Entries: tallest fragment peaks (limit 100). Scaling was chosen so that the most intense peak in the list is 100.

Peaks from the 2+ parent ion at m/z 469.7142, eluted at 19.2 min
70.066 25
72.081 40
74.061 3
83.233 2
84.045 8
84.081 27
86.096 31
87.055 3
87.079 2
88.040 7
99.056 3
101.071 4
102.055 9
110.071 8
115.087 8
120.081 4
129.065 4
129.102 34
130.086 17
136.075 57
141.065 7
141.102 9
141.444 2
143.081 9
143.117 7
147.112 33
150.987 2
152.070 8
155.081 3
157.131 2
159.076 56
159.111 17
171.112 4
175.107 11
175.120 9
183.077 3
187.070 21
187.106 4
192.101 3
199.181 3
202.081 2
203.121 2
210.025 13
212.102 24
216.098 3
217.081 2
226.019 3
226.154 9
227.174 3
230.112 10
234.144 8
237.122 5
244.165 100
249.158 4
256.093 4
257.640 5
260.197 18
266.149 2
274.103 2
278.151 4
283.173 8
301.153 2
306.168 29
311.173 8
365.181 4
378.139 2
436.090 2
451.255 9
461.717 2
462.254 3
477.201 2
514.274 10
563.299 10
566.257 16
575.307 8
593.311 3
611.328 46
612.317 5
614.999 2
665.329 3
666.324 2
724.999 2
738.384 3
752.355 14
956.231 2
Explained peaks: 72.08 V immonium, 84.08 K-NH3 immonium, 87.06 N immonium, 88.04 a1+, 129.10 y1-H2O+, 130.09 y1-NH3+, 147.11 y1+, 159.08 a2+, 187.07 b2+, 256.09 b3-H2O+, 274.10 b3+, 278.15 y2+, 365.18 y3+, 566.26 y5+, 665.33 y6+, 752.36 y7+
Proposed peptide: DASVNSSMK - almost certain
PTMs: none | Molecular formula: C36H63N11O16S | Error: -3.9 ppm | Intensity explained: 31% | Backbone bonds with an ion: 6 of 8 | From protein: Saccharolysin (PRD1, P25375) | Protein positions: 111-119 | Protein's organism: Saccharomyces cerevisiae | Measured neutral mass: 937.414 Da | Order not fixed by the main ion series: D1-A2, N5-S6

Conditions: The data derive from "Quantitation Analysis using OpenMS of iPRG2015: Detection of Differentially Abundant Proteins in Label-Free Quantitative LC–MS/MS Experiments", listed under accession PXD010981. Organism of origin: Saccharomyces cerevisiae. Yeast tryptic digest (200 ng) spiked with six protein digests; reduced, iodoacetamide-alkylated, trypsin digested; 110 min C18 nanoLC gradient on Easy-nLC 1000; Q Exactive DDA top-10 HCD, profile mode. The sample: strain: S288c (ATCC 204508); material: tryptic digest of whole cells with spiked-in protein digests; spike-in mixture: sample 1. Protein digestion was performed with trypsin. Instrument: Q Exactive (fragmentation by HCD).